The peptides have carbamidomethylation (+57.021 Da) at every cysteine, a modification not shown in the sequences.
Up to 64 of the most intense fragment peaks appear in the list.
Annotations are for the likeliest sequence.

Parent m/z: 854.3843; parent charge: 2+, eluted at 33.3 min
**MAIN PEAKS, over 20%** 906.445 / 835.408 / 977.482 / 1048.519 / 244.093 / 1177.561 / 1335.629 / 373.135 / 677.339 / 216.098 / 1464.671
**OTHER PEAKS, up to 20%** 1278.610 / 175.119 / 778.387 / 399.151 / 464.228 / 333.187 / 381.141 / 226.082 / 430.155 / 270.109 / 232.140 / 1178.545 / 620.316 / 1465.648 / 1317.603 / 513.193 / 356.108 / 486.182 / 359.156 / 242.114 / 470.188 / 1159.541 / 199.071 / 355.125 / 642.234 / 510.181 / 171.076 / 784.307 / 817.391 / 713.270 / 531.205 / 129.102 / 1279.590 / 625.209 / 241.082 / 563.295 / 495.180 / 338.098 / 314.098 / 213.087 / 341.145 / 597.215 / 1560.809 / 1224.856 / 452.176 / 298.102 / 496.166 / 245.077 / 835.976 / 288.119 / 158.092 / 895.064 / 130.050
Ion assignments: y1 = 175.119; y2 = 232.140; y3 = 333.187; y4 = 464.228; y5 = 563.295; y6 = 620.316; y7 = 677.339; y8 = 778.387; y9 = 835.408; y10 = 906.445; y11 = 977.482; y12 = 1048.519; y13 = 1177.561; y14 = 1278.610; y15 = 1335.629; y16 = 1464.671; b2 = 244.093; b3 = 373.135; b4 = 430.155; b5 = 531.205; y1-NH3 = 158.092; y9-H2O = 817.391; y13-H2O = 1159.541; b2-H2O = 226.082; b3-H2O = 355.125; b3-NH3 = 356.108; b5-H2O = 513.193; b6-H2O = 642.234; b7-H2O = 713.270; b8-H2O = 784.307; a2 = 216.098; internal EGT-H2O = 270.109; internal EGT = 288.119; internal GTEA = 359.156
ID: NEEGTEAAAGTGGVMTGR
Reliability: very strong, 99%
Modified residues: none; Molecular formula: C66H110N22O29S; Theoretical neutral mass: 1706.7530 Da; Bond coverage: 16 of 17; From protein: Plasminogen activator inhibitor 2 (SERPINB2, P05120); Location: 363-380; Protein's organism: Homo sapiens; Measured neutral mass: 1706.754 Da

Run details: Taxonomy: Homo sapiens. Sample details: clinical group: histologically normal; time: adult; material: B cells; extract: basic reversed-phase peptide fractionation; method: basic reversed-phase fractionation, LTQ Orbitrap Elite; fraction: 15. Fragmentation was done with HCD.